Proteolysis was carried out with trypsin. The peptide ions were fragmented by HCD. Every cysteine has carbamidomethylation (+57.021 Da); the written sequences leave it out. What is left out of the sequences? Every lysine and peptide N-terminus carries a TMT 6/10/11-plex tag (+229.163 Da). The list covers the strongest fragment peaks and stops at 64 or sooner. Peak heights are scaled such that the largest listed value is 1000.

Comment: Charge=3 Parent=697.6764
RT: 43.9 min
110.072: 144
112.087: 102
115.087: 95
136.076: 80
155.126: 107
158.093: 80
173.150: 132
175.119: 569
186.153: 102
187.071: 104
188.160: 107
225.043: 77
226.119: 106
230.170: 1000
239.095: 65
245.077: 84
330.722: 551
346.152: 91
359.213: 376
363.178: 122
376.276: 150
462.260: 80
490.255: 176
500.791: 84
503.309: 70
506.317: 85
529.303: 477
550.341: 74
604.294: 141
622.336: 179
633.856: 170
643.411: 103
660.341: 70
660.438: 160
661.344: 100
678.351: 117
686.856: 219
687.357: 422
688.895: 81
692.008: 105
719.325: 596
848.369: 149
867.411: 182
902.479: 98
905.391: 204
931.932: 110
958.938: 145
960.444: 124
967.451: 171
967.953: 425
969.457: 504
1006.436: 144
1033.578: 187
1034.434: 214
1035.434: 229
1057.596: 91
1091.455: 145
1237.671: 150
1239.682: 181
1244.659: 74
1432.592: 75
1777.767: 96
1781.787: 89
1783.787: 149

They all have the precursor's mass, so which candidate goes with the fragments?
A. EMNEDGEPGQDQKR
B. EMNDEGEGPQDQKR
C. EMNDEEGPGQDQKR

The answer is B, EMNDEGEGPQDQKR.

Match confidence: 0.99
Identified fragments:
- 112.09: R-NH3 immonium
- 158.09: y1-NH3
- 175.12: y1
- 187.07: internal-EG
- 226.12: internal-PQ
- 230.17: intact tag
- 245.08: internal-DE
- 330.72: y3 2+
- 359.21: b1
- 462.26: a2
- 490.26: b2
- 500.79: y6 2+
- 529.30: y7 2+
- 604.29: b3
- 622.34: y9 2+
- 643.41: y3-NH3
- 660.44: y3
- 686.86: y10 2+
- 692.01: parent-NH3 3+
- 719.33: b4
- 848.37: b5
- 905.39: b6
- 1006.44: a7
- 1034.43: b7
- 1035.43: b7 isotope
- 1057.60: y7
- 1091.46: b8